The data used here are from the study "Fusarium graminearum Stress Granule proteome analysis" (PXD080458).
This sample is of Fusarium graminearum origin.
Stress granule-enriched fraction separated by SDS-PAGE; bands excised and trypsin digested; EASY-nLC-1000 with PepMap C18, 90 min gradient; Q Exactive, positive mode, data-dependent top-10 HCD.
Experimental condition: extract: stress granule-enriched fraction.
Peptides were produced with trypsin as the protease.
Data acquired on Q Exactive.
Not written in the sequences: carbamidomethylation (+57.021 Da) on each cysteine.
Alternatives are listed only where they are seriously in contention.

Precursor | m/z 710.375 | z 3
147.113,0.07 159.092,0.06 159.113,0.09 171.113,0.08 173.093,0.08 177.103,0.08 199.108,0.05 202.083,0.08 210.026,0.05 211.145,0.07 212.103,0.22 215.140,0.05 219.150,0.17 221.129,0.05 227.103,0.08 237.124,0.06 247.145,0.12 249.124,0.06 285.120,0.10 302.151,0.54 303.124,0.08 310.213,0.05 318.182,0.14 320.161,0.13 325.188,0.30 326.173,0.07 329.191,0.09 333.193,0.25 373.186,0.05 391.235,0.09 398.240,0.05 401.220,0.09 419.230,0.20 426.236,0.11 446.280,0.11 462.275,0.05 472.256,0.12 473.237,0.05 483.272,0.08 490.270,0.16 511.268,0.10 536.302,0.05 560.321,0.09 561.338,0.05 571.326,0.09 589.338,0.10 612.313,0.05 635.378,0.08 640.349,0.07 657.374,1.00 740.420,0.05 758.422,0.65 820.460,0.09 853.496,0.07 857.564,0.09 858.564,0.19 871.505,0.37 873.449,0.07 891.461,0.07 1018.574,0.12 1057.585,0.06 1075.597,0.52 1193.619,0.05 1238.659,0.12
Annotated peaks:
m/z 147.113: y1
m/z 333.193: y2
m/z 446.280: y3
m/z 560.321: y4
m/z 657.374: y5
m/z 329.191: y5^2+
m/z 758.422: y6
m/z 871.505: y7
m/z 1018.574: y8
m/z 1075.597: y9
m/z 1238.659: y10
m/z 173.093: b2
m/z 320.161: b3
m/z 419.230: b4
m/z 490.270: b5
m/z 589.338: b6
m/z 891.461: b9
m/z 640.349: y5-NH3
m/z 853.496: y7-H2O
m/z 1057.585: y9-H2O
m/z 302.151: b3-H2O
m/z 401.220: b4-H2O
m/z 472.256: b5-H2O
m/z 571.326: b6-H2O
m/z 873.449: b9-H2O
m/z 391.235: a4
m/z 462.275: a5
m/z 561.338: a6
m/z 171.113: int(VA)
m/z 199.108: int(TP)
m/z 202.083: int(SN)
m/z 212.103: int(PN)
m/z 215.140: int(LT)
m/z 219.150: int(FV-CO)
m/z 221.129: int(TF-CO)
m/z 247.145: int(FV)
m/z 249.124: int(TF)
m/z 318.182: int(FVA)
m/z 325.188: int(PNL)
m/z 426.236: int(LTPN)
m/z 511.268: int(PNLW)
m/z 159.092: immonium W
Candidate: ATFVAVSNTYGFLTPNLWK [0.99]
Calculated mass: 2128.0993 Da
Explained intensity: 81%
Protein: Small ribosomal subunit protein uS5 (FUG_LOCUS289739, A0A2H3FY04)
Residues whose order the peaks leave open: A1-T2, S7-T9